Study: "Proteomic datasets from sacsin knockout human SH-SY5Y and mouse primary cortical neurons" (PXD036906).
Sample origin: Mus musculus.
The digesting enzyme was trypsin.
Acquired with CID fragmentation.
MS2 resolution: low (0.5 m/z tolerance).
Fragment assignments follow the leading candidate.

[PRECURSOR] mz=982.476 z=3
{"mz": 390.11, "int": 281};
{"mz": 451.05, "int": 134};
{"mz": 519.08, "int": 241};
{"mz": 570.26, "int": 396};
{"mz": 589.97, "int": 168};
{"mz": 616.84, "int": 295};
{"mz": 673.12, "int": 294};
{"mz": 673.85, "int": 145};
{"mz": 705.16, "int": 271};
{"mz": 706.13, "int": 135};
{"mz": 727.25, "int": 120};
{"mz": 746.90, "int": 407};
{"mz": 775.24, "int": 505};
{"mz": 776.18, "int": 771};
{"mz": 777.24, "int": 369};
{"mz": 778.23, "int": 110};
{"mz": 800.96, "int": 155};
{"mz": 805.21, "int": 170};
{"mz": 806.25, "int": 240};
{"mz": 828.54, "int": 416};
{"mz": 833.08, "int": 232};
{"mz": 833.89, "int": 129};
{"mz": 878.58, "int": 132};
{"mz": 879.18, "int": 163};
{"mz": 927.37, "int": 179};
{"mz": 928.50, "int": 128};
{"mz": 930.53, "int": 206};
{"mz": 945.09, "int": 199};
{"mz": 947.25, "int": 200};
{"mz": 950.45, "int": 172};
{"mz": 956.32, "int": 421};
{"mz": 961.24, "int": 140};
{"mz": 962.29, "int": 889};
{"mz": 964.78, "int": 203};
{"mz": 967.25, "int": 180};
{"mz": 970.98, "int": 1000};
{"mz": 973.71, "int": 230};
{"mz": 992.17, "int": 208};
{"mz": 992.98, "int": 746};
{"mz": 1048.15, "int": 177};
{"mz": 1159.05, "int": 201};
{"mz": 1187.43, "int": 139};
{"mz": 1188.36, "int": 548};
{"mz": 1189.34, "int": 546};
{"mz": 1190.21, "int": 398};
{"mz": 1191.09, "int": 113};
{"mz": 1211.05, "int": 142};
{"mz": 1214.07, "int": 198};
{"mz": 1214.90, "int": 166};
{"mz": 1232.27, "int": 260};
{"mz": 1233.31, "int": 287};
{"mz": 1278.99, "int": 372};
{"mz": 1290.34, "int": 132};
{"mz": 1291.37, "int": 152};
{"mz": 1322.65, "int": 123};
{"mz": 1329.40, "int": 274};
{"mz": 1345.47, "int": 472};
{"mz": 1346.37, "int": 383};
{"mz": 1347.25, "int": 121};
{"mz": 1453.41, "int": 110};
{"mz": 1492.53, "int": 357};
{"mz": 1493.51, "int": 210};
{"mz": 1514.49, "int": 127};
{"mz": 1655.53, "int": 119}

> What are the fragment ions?
y3 390.11 | y4 519.08 | y5 589.97 | y6 705.16 | y7 833.08 | y8 962.29 | y11 1290.34 | y12 1453.41 | y12(2+) 727.25 | y13(2+) 800.96 | y17(2+) 992.98 | y21(2+) 1188.36 | b3 570.26 | b7 961.24 | b10 1232.27 | b10(2+) 616.84 | b11 1345.47 | b12 1492.53 | b12(2+) 746.90 | b13 1655.53 | b13(2+) 828.54 | b14(2+) 879.18 | b20(2+) 1214.07 | b21(2+) 1278.99 | b22(2+) 1329.40 | y6+i 706.13 | y7+i 833.89 | b11+i 1346.37 | b12+i 1493.51

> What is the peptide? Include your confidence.
(tmt)-QIVSC(cam)SGDGVIFYTNIEQDAETNR
Conf.: high

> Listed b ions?
b3, b7, b10, b11, b12, b13, b14, b20, b21 and b22.

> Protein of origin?
DDB1- and CUL4-associated factor 6 (Dcaf6, Q9DC22), residues 110 to 133.